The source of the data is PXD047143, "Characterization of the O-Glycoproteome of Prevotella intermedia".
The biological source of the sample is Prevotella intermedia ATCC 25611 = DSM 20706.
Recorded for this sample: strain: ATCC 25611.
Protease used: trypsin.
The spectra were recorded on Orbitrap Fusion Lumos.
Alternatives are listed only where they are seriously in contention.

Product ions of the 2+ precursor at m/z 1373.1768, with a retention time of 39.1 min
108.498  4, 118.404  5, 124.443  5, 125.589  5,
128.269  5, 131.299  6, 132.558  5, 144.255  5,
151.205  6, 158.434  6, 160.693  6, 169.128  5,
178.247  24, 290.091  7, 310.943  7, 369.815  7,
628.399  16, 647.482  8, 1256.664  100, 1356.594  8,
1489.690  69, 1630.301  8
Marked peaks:
m/z 1489.690: y(13)
m/z 1256.664: b(12)
Leading candidate: GGKHLGSVFM(+15.99)LLC(+57.02)M(+15.99)FVAATLVSC(+57.02)SK
Posterior probability: 60%
Other candidates: -
Neutral mass: 2744.339 Da